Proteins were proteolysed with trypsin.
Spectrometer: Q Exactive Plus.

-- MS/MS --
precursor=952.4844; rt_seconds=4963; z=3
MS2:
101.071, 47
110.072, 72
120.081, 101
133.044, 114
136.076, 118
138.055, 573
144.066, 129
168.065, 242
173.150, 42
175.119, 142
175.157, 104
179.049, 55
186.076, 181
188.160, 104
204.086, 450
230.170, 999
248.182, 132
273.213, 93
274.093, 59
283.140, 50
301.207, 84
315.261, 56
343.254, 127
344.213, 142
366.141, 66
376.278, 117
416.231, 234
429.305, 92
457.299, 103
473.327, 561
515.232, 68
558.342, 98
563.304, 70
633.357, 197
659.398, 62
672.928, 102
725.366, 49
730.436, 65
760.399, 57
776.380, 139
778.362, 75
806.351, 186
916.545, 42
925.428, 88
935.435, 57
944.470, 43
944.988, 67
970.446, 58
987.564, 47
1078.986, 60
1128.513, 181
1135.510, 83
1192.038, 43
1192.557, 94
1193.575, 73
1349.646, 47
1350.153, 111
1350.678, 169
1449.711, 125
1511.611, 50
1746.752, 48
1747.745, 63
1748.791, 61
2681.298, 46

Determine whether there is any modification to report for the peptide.
Yes, a TMT 6/10/11-plex tag on the N-terminus, carbamidomethylation on C6, carbamidomethylation on C7, a TMT 6/10/11-plex tag on K12, carbamidomethylation on C15 and a TMT 6/10/11-plex tag on K19.

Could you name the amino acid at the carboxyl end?
K, that is, lysine.

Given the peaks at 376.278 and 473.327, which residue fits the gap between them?
Between the peaks lies a gap of 97.049, matching proline (P), for which the residue mass is 97.053.

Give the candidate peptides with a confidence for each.
  [TMT6plex]-ADFTEC[Carbamidomethyl]C[Carbamidomethyl]PADDK[TMT6plex]AGC[Carbamidomethyl]LIPK[TMT6plex] (99%)

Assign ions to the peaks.
imm F: 120.081
imm C(cam): 133.044
whole tag: 230.170
a1: 273.213
b1: 301.207
y1: 376.278
b2: 416.231
y2: 473.327
b3: 563.304
y8²⁺: 672.928
y9²⁺: 730.436
y6: 916.545
b13²⁺: 970.446
b15²⁺: 1078.986
b16²⁺: 1135.510
b17²⁺: 1192.038
b11: 1511.611

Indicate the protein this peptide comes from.
Albumin (ALB, A0A3Q2I2E9), residues 223 to 241.

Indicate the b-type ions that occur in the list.
b1, b2, b3, b11, b13, b15, b16 and b17.

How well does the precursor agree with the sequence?
The calculated value is m/z 952.4830, and the resulting error is +1.5 ppm.